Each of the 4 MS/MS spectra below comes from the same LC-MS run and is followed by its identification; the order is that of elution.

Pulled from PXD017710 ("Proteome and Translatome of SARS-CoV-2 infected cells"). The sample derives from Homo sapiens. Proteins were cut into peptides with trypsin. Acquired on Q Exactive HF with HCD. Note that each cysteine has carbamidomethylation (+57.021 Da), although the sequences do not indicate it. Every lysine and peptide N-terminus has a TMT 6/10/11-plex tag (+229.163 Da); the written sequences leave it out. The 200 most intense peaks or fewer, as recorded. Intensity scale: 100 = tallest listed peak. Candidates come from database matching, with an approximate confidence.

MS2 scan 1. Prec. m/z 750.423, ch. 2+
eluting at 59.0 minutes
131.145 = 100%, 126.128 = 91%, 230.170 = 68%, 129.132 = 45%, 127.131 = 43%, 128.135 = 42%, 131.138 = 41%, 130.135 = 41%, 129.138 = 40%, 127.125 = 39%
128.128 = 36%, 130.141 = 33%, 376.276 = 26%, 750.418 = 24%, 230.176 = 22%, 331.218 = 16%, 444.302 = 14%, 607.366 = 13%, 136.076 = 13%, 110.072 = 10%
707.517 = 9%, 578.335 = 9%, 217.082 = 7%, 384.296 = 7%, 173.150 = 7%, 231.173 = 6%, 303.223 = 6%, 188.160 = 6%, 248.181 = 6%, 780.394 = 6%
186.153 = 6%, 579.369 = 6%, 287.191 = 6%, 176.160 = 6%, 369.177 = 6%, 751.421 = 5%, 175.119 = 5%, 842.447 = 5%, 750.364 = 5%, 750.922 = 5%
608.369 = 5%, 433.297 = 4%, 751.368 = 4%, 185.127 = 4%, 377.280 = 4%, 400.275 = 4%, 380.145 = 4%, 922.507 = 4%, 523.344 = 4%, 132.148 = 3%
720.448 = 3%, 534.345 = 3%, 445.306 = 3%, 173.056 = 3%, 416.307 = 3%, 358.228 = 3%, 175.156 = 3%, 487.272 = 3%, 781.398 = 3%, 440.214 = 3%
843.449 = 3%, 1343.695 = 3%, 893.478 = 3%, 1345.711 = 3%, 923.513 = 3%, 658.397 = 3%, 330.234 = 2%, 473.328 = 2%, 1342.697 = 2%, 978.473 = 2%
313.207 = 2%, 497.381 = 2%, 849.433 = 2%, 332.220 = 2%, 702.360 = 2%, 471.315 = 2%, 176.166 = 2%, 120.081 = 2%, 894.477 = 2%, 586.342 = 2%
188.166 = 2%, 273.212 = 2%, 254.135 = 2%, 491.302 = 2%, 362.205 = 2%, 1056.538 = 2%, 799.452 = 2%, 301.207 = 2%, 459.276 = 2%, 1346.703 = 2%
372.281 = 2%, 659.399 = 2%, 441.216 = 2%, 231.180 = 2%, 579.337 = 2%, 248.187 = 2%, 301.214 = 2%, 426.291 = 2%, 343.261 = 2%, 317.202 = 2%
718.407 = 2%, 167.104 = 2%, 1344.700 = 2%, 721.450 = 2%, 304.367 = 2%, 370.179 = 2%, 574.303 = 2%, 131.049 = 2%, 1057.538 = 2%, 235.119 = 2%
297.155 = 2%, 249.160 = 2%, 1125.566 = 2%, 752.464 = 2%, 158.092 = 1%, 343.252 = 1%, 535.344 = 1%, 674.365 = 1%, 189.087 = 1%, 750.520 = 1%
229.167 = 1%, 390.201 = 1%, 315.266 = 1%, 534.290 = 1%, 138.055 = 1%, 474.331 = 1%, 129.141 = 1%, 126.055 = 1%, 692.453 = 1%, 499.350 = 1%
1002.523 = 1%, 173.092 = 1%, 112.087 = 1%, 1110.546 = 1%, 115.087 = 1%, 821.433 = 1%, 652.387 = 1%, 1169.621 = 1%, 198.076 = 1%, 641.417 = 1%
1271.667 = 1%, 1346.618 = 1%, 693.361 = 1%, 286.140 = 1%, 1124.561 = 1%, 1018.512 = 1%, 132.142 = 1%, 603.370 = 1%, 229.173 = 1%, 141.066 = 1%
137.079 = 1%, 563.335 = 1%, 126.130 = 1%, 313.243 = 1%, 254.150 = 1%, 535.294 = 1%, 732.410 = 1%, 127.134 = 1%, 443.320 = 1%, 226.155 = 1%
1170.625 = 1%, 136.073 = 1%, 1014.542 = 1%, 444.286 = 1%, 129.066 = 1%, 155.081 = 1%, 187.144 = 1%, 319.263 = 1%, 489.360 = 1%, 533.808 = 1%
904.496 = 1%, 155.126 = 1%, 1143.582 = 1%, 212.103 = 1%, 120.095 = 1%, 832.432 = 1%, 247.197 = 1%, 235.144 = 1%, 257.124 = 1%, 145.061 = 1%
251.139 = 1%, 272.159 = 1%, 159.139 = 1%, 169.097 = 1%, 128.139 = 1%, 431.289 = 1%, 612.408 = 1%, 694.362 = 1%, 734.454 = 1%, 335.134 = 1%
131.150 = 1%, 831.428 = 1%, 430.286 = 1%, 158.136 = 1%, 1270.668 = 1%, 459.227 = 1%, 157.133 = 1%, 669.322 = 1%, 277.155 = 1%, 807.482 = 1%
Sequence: TLYISDSDK
Certainty: firm
Runners-up: nothing close
Peak annotations: [(126.128, "reporter ion"), (126.130, "reporter ion"), (127.125, "reporter ion"), (127.131, "reporter ion"), (127.134, "reporter ion"), (128.128, "reporter ion"), (128.135, "reporter ion"), (128.139, "reporter ion"), (129.132, "reporter ion"), (129.138, "reporter ion"), (129.141, "reporter ion"), (130.135, "reporter ion"), (130.141, "reporter ion"), (131.138, "reporter ion"), (131.145, "reporter ion"), (131.150, "reporter ion"), (132.142, "reporter ion iso1"), (132.148, "reporter ion iso1"), (136.076, "immonium Y"), (137.079, "immonium Y iso1"), (230.170, "cleaved tag"), (231.173, "cleaved tag iso1"), (303.223, "a1"), (331.218, "b1"), (332.220, "b1 iso1"), (376.276, "y1"), (377.280, "y1 iso1"), (416.307, "a2"), (426.291, "b2-H2O"), (444.302, "b2"), (445.306, "b2 iso1"), (491.302, "y2"), (578.335, "y3"), (579.337, "y3 iso1"), (579.369, "a3"), (607.366, "b3"), (608.369, "b3 iso1"), (692.453, "a4"), (693.361, "y4"), (694.362, "y4 iso1"), (720.448, "b4"), (721.450, "b4 iso1"), (750.418, "precursor++"), (750.922, "precursor++ iso1"), (751.421, "precursor++ iso2"), (780.394, "y5"), (781.398, "y5 iso1"), (807.482, "b5"), (893.478, "y6"), (894.477, "y6 iso1"), (904.496, "b6-H2O"), (922.507, "b6"), (923.513, "b6 iso1"), (1056.538, "y7"), (1057.538, "y7 iso1"), (1124.561, "b8"), (1169.621, "y8"), (1170.625, "y8 iso1")]

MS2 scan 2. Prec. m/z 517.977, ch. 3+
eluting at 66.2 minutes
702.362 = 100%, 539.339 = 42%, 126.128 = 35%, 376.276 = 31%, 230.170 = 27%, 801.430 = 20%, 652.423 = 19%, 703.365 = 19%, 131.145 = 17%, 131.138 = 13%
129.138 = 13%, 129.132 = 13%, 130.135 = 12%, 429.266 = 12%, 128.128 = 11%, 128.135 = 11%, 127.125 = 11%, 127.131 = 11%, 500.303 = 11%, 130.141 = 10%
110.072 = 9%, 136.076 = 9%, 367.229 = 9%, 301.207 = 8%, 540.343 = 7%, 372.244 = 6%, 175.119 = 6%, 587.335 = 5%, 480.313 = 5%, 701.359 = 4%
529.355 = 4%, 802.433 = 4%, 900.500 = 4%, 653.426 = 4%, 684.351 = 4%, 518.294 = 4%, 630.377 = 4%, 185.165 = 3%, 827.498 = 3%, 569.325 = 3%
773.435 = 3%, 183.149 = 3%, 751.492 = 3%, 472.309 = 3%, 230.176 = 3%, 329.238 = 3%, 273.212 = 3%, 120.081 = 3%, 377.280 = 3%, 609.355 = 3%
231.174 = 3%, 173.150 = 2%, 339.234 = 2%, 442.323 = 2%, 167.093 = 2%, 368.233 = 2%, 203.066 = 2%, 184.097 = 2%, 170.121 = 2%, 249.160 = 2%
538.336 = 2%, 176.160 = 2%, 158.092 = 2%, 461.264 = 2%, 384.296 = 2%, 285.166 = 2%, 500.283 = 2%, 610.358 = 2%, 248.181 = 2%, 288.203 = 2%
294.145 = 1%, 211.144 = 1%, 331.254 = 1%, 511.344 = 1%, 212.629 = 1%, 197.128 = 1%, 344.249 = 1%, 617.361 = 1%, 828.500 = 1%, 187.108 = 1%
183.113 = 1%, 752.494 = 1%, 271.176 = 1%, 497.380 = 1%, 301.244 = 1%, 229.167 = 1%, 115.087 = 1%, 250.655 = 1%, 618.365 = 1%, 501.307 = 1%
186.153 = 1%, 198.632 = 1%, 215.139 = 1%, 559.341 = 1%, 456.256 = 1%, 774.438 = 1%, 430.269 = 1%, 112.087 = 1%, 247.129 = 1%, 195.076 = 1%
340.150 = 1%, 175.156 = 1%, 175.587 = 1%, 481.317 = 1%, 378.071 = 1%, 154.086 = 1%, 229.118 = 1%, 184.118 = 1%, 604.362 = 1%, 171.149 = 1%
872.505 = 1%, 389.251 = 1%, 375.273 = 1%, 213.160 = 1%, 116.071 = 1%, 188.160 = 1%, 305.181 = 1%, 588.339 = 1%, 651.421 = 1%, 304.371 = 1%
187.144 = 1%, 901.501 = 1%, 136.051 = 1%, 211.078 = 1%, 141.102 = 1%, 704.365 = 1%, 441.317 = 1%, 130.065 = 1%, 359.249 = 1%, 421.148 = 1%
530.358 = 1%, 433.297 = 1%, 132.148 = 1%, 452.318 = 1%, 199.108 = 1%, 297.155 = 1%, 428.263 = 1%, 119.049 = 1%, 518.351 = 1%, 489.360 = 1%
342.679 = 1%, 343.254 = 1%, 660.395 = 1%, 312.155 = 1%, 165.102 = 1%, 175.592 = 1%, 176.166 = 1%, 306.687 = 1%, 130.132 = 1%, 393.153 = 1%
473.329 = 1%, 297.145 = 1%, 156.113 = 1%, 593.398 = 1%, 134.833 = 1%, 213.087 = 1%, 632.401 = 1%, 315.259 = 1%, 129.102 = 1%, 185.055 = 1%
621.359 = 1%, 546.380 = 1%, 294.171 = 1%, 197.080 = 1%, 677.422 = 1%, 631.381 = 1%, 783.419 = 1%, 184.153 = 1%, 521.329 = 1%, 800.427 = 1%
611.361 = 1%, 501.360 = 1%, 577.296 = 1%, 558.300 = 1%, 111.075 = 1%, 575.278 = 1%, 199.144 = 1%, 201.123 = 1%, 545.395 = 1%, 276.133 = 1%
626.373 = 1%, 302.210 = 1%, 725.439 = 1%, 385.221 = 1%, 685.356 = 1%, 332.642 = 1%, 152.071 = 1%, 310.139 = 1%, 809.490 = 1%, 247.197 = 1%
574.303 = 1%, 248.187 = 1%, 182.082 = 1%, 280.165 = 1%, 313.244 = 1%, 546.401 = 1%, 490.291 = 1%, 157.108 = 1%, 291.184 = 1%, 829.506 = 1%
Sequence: AAGASDVVLYK
Certainty: firm
Runners-up: nothing close
Peak annotations: [(126.128, "reporter ion"), (127.125, "reporter ion"), (127.131, "reporter ion"), (128.128, "reporter ion"), (128.135, "reporter ion"), (129.132, "reporter ion"), (129.138, "reporter ion"), (130.132, "reporter ion"), (130.135, "reporter ion"), (130.141, "reporter ion"), (131.138, "reporter ion"), (131.145, "reporter ion"), (132.148, "reporter ion iso1"), (136.076, "immonium Y"), (171.149, "int(VV-CO)"), (185.055, "int(SD-H2O)"), (185.165, "int(VL-CO)"), (199.144, "int(VV)"), (203.066, "int(SD)"), (213.160, "int(VL)"), (230.170, "cleaved tag"), (231.174, "cleaved tag iso1"), (273.212, "a1"), (301.207, "b1"), (302.210, "b1 iso1"), (344.249, "a2"), (359.249, "y1-NH3"), (372.244, "b2"), (376.276, "y1"), (377.280, "y1 iso1"), (429.266, "b3"), (430.269, "b3 iso1"), (472.309, "a4"), (500.303, "b4"), (501.307, "b4 iso1"), (521.329, "y2-H2O"), (539.339, "y2"), (540.343, "y2 iso1"), (559.341, "a5"), (569.325, "b5-H2O"), (587.335, "b5"), (588.339, "b5 iso1"), (617.361, "y10-H2O++"), (652.423, "y3"), (653.426, "y3 iso1"), (684.351, "b6-H2O"), (685.356, "b6-H2O iso1"), (702.362, "b6"), (703.365, "b6 iso1"), (704.365, "b6 iso2"), (751.492, "y4"), (752.494, "y4 iso1"), (773.435, "a7"), (774.438, "a7 iso1"), (783.419, "b7-H2O"), (801.430, "b7"), (802.433, "b7 iso1"), (872.505, "a8"), (900.500, "b8"), (901.501, "b8 iso1")]

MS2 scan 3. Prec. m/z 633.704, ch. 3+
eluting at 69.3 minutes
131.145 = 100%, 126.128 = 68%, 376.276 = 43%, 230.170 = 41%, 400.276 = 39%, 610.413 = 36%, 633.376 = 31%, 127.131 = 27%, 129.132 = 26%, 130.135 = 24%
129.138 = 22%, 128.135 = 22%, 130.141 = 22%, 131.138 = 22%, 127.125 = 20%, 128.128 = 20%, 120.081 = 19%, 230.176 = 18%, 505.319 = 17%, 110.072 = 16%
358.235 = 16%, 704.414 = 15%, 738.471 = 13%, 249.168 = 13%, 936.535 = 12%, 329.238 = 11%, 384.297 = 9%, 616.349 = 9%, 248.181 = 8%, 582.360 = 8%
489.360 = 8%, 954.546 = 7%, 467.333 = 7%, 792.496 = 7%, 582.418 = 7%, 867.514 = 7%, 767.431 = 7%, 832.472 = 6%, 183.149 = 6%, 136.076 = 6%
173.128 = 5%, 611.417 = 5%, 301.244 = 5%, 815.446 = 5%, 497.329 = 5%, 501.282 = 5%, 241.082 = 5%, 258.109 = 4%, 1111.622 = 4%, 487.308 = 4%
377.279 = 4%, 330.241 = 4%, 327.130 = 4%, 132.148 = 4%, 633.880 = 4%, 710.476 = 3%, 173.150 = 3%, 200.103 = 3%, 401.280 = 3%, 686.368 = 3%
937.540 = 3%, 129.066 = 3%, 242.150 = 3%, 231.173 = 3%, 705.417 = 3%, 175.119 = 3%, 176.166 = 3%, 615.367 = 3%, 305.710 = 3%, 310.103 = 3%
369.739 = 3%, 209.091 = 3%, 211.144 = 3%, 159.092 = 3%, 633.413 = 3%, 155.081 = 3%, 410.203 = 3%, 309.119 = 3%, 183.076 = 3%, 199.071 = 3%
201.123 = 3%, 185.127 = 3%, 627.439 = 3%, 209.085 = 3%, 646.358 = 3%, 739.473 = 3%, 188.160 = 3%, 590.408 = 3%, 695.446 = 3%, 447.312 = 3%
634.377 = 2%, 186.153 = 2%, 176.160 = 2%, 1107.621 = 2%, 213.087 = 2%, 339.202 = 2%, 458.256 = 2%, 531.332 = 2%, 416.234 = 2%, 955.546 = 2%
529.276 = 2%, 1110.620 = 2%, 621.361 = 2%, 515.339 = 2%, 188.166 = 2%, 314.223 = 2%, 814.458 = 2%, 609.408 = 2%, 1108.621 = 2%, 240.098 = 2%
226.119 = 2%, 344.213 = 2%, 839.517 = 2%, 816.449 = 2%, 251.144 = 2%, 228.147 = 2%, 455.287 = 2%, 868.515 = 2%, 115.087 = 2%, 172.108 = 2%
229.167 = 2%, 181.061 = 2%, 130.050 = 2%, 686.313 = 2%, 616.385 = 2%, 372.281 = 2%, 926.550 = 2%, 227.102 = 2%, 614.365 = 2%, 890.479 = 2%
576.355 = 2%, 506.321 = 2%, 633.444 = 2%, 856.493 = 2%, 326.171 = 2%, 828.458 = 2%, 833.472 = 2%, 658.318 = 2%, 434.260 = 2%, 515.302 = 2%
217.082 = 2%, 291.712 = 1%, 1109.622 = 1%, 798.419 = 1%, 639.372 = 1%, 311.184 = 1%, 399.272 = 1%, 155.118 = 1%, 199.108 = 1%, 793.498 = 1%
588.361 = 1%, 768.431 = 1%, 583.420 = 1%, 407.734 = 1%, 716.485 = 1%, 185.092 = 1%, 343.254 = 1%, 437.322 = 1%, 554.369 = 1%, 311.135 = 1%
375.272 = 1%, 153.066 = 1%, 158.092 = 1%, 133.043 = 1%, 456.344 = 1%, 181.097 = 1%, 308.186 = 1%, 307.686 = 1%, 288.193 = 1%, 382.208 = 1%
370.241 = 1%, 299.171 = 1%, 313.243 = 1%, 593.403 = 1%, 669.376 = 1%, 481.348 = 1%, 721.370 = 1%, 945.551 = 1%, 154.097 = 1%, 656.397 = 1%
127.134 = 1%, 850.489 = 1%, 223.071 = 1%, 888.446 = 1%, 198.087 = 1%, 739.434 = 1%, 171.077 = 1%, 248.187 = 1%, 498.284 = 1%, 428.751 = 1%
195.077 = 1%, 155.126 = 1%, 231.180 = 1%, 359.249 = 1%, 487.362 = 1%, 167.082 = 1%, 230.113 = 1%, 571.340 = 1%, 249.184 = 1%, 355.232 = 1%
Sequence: VAPLQESIQAQEK
Certainty: firm
Runners-up: nothing close
Peak annotations: [(126.128, "reporter ion"), (127.125, "reporter ion"), (127.131, "reporter ion"), (127.134, "reporter ion"), (128.128, "reporter ion"), (128.135, "reporter ion"), (129.132, "reporter ion"), (129.138, "reporter ion"), (130.135, "reporter ion"), (130.141, "reporter ion"), (131.138, "reporter ion"), (131.145, "reporter ion"), (132.148, "reporter ion iso1"), (230.170, "cleaved tag"), (231.173, "cleaved tag iso1"), (301.244, "a1"), (308.186, "y3-H2O++"), (329.238, "b1"), (330.241, "b1 iso1"), (339.202, "int(PLQ)"), (359.249, "y1-NH3"), (372.281, "a2"), (376.276, "y1"), (377.279, "y1 iso1"), (400.276, "b2"), (401.280, "b2 iso1"), (407.734, "y5-H2O++"), (487.308, "y2-H2O"), (497.329, "b3"), (505.319, "y2"), (506.321, "y2 iso1"), (582.418, "a4"), (583.420, "a4 iso1"), (610.413, "b4"), (611.417, "b4 iso1"), (615.367, "y3-H2O"), (616.349, "y3-NH3"), (704.414, "y4"), (705.417, "y4 iso1"), (710.476, "a5"), (738.471, "b5"), (739.473, "b5 iso1"), (814.458, "y5-H2O"), (815.446, "y5-NH3"), (816.449, "y5-NH3 iso1"), (832.472, "y5"), (833.472, "y5 iso1"), (839.517, "a6"), (850.489, "b6-NH3"), (867.514, "b6"), (868.515, "b6 iso1"), (926.550, "a7"), (936.535, "b7-H2O"), (937.540, "b7-H2O iso1"), (945.551, "y6"), (954.546, "b7"), (955.546, "b7 iso1")]

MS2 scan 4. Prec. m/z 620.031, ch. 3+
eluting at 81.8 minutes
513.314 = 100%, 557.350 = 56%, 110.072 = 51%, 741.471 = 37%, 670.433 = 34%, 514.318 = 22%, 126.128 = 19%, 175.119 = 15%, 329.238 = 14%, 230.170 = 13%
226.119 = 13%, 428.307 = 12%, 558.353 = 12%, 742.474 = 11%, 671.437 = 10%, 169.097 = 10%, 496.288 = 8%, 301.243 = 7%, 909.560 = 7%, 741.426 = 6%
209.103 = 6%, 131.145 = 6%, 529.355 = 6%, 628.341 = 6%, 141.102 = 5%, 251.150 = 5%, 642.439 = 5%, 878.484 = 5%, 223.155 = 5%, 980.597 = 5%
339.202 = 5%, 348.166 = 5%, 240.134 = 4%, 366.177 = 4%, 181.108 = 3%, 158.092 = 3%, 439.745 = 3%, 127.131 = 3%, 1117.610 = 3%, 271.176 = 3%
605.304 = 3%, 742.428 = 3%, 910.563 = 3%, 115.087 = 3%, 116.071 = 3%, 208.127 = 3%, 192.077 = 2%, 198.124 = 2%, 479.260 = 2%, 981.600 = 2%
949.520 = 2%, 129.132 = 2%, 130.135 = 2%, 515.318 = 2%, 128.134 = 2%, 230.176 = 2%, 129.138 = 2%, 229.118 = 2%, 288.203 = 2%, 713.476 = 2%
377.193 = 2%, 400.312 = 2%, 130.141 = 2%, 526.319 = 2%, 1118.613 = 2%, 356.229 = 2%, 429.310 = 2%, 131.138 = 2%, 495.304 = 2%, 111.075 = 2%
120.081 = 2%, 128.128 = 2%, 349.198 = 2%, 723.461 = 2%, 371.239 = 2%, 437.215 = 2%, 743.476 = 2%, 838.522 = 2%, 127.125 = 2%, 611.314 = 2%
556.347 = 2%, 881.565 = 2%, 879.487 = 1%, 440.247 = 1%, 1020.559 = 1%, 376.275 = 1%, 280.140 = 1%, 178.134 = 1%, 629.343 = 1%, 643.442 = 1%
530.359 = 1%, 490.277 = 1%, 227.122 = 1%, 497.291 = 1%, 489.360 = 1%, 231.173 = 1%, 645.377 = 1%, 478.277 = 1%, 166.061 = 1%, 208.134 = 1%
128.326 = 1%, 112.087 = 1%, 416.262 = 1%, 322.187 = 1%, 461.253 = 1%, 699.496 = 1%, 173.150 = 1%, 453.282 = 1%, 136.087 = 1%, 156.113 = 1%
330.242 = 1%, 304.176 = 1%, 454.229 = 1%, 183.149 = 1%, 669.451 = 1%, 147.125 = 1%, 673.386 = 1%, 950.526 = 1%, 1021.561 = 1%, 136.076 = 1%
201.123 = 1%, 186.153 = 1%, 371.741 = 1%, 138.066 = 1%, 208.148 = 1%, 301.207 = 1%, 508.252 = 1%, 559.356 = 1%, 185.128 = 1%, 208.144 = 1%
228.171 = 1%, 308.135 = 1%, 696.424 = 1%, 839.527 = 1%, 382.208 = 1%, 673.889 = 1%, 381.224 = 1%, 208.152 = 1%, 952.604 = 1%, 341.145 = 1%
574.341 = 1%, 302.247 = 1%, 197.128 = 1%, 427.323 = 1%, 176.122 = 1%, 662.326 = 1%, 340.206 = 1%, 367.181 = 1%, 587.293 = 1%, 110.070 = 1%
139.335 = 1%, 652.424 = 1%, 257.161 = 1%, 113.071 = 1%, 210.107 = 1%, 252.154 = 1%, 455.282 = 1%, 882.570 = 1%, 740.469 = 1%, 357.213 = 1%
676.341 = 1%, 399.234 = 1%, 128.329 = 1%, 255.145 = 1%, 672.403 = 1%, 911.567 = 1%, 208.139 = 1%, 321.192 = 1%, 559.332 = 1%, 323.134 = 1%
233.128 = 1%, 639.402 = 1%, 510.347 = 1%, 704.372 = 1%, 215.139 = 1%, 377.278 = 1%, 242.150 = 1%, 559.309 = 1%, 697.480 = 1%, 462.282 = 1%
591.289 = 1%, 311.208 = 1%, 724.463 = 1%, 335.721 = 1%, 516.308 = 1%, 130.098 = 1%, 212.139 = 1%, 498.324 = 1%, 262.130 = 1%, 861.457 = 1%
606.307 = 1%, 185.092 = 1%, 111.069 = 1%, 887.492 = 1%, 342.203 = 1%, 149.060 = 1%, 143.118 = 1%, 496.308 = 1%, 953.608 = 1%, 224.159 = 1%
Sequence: VVEIAPAAHLDPQLR
Certainty: firm
Runners-up: nothing close
Peak annotations: [(110.072, "immonium H"), (111.075, "immonium H iso1"), (112.087, "immonium R-NH3"), (126.128, "reporter ion"), (127.125, "reporter ion"), (127.131, "reporter ion"), (128.128, "reporter ion"), (128.134, "reporter ion"), (129.132, "reporter ion"), (129.138, "reporter ion"), (130.135, "reporter ion"), (130.141, "reporter ion"), (131.138, "reporter ion"), (131.145, "reporter ion"), (141.102, "int(AP-CO)"), (158.092, "y1-NH3"), (169.097, "int(AP)"), (175.119, "y1"), (176.122, "y1 iso1"), (181.108, "int(AH-CO)"), (185.128, "int(IA)"), (198.124, "int(PQ-CO)"), (201.123, "int(VE-CO)"), (209.103, "int(AH)"), (210.107, "int(AH) iso1"), (223.155, "int(HL-CO)"), (224.159, "int(HL-CO) iso1"), (226.119, "int(PQ)"), (227.122, "int(PQ) iso1"), (229.118, "int(VE)"), (230.170, "cleaved tag"), (231.173, "cleaved tag iso1"), (240.134, "int(APA)"), (242.150, "int(QL)"), (251.150, "int(HL)"), (252.154, "int(HL) iso1"), (257.161, "y4++"), (271.176, "y2-NH3"), (280.140, "int(AAH)"), (288.203, "y2"), (301.243, "a1"), (302.247, "a1 iso1"), (322.187, "int(AHL)"), (329.238, "b1"), (330.242, "b1 iso1"), (339.202, "int(PQL)"), (340.206, "int(PQL) iso1"), (341.145, "int(DPQ)"), (342.203, "int(VEI)"), (366.177, "int(HLD)"), (367.181, "int(HLD) iso1"), (377.193, "int(PAAH)"), (399.234, "y3-NH3"), (400.312, "a2"), (416.262, "y3"), (428.307, "b2"), (429.310, "b2 iso1"), (437.215, "int(AHLD)"), (439.745, "y7++"), (440.247, "y7++ iso1"), (454.229, "int(LDPQ)"), (490.277, "int(PAAHL)"), (495.304, "y4-H2O"), (496.288, "y4-NH3"), (496.308, "y4-H2O iso1"), (497.291, "y4-NH3 iso1"), (513.314, "y4"), (514.318, "y4 iso1"), (515.318, "y4 iso2"), (529.355, "a3"), (530.359, "a3 iso1"), (557.350, "b3"), (558.353, "b3 iso1"), (559.309, "y10++"), (559.332, "b9++"), (559.356, "b3 iso2"), (605.304, "int(PAAHLD)"), (606.307, "int(PAAHLD) iso1"), (611.314, "y5-NH3"), (628.341, "y5"), (629.343, "y5 iso1"), (642.439, "a4"), (643.442, "a4 iso1"), (652.424, "b4-H2O"), (670.433, "b4"), (671.437, "b4 iso1"), (673.386, "b11++"), (673.889, "b11++ iso1"), (713.476, "a5"), (723.461, "b5-H2O"), (724.463, "b5-H2O iso1"), (741.426, "y6"), (741.471, "b5"), (742.428, "y6 iso1"), (742.474, "b5 iso1"), (743.476, "b5 iso2"), (838.522, "b6"), (839.527, "b6 iso1"), (861.457, "y7-NH3"), (878.484, "y7"), (879.487, "y7 iso1"), (881.565, "a7"), (882.570, "a7 iso1"), (909.560, "b7"), (910.563, "b7 iso1"), (911.567, "b7 iso2"), (949.520, "y8"), (950.526, "y8 iso1"), (952.604, "a8"), (953.608, "a8 iso1"), (980.597, "b8"), (981.600, "b8 iso1"), (1020.559, "y9"), (1021.561, "y9 iso1"), (1117.610, "y10"), (1118.613, "y10 iso1")]
Probable second peptide in the scan: SGSLAVDNADPILK/3 at m/z 620.03, with y1 376.275, b3 461.253, y2 489.360, b4 574.341, b5 645.377, y4 699.496